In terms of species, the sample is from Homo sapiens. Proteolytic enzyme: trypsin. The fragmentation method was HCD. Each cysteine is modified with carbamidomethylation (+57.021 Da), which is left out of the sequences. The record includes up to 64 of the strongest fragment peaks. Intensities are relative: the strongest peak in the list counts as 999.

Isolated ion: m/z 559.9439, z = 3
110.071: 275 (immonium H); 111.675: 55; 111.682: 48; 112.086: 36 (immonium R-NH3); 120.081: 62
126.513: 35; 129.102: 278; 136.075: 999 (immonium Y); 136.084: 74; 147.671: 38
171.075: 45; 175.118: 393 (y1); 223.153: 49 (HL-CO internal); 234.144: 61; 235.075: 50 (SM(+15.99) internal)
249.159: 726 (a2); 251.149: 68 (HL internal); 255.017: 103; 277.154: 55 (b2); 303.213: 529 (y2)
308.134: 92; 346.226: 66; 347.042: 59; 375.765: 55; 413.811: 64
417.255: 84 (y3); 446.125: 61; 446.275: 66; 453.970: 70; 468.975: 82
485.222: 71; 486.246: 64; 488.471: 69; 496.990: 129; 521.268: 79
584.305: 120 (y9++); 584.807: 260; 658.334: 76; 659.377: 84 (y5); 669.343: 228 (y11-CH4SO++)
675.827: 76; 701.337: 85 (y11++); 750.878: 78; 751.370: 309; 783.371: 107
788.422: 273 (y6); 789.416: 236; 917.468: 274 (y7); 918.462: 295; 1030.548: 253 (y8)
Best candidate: LYSM(+15.99)HLEEEINKR
Confidence: confident, 99%
Formula: C72H116N20O24S
Mass error: -5.6 ppm
Intensity explained: 58%
Protein match: Peptide chain release factor 1-like, mitochondrial (MTRF1L, Q9UGC7)
Order not shown by the fragments: L1-Y2, S3-M4, E9-I10